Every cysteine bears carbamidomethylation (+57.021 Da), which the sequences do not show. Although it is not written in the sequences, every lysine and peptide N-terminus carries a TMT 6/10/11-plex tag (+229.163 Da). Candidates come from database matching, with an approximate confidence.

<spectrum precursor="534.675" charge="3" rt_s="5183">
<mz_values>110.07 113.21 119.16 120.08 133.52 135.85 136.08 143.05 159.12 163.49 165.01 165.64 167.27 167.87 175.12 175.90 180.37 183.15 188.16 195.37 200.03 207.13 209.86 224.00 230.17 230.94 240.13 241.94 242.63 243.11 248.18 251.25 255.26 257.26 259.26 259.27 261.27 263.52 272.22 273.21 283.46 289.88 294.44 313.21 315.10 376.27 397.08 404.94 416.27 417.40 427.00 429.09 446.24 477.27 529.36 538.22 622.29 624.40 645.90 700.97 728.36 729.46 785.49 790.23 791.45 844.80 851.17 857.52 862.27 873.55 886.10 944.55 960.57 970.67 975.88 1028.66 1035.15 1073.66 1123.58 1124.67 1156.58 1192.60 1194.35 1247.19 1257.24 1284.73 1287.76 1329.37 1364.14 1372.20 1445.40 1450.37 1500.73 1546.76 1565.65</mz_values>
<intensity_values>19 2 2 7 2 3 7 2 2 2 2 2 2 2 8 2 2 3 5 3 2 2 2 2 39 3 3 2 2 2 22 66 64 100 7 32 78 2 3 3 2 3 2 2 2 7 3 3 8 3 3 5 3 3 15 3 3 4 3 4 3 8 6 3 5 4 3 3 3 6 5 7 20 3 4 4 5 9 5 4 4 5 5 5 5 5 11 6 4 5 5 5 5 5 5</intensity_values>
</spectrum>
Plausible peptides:
1. SVLISAGNVKR: high
Molecular formula: C65[13C]8H130N18[15N]2O19
Matched intensity: 15%
Bond coverage: 6 of 10
Protein's organism: Mytilus galloprovincialis
Observed mass: 1601.003 Da
Residues the ladder does not order: S1-V2, A6-G7, N8-K10
Ions assigned: 175.12 y1, 230.17 tag ion, 416.27 b2, 529.36 b3, 729.46 b5, 785.49 y5-NH3, 857.52 b7, 873.55 y6, 960.57 y7, 1073.66 y8

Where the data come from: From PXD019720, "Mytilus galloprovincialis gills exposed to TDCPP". In terms of species, the sample is from Mytilus galloprovincialis. Proteolytic enzyme: trypsin. Instrument = LTQ Orbitrap Elite.